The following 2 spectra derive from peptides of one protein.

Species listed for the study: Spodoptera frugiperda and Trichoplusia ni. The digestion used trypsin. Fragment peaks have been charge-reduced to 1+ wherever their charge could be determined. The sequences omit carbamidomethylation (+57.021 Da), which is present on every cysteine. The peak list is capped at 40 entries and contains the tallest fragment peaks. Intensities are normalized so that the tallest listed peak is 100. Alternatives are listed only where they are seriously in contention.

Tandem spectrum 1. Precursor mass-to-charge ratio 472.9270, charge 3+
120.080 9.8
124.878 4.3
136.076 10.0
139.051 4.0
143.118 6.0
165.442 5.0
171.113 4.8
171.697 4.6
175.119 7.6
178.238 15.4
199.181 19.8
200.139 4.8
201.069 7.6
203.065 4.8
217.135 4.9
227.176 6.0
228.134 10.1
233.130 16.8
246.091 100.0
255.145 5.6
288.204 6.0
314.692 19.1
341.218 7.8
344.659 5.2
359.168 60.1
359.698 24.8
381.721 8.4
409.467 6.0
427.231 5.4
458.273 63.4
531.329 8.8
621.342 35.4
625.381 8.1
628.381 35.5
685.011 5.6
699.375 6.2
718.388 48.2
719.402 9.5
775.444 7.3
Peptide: MNLLLNPYVSPR
Assignment confidence: very high, 99%
Alternative assignments: nothing close
Assigned peaks: 136.076 is imm(Y); 175.119 is y1; 199.181 is int(LL-CO); 200.139 is int(NL-CO); 227.176 is int(LL); 228.134 is int(NL); 246.091 is b2; 255.145 is y2-NH3; 341.218 is int(NLL); 359.698 is y6^2; 458.273 is y4; 621.342 is y5; 718.388 is y6

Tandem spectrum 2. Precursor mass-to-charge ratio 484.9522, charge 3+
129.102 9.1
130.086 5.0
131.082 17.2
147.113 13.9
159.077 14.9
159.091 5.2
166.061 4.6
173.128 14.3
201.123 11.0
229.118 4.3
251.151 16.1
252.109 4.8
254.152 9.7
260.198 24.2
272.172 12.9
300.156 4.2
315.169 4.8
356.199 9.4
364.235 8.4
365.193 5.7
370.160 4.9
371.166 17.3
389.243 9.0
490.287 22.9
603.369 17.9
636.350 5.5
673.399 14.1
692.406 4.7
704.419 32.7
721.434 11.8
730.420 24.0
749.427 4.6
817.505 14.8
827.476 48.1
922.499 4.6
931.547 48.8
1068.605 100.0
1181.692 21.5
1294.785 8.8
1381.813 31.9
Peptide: ASIIHNITLTELK
Assignment confidence: very high, 99%
Alternative assignments: nothing close
Assigned peaks: 129.102 is y1-H2O; 130.086 is y1-NH3; 131.082 is a2; 147.113 is y1; 159.077 is b2; 173.128 is int(SI-CO); 201.123 is int(SI); 251.151 is int(IH); 252.109 is int(HN); 254.152 is b3-H2O; 260.198 is y2; 364.235 is int(IIH); 365.193 is int(IHN); 389.243 is y3; 490.287 is y4; 603.369 is y5; 636.350 is b6; 704.419 is y6; 721.434 is a7; 749.427 is b7; 817.505 is y7; 931.547 is y8; 1068.605 is y9; 1181.692 is y10; 1294.785 is y11; 1381.813 is y12

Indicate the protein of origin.
Nardilysin-like isoform X1 (LOC113503180, A0A7E5WKF1, Trichoplusia ni).

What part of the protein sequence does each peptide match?
MNLLLNPYVSPR (840-851), ASIIHNITLTELK (854-866).

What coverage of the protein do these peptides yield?
The coverage comes to 25 of 1178 residues, or 2%.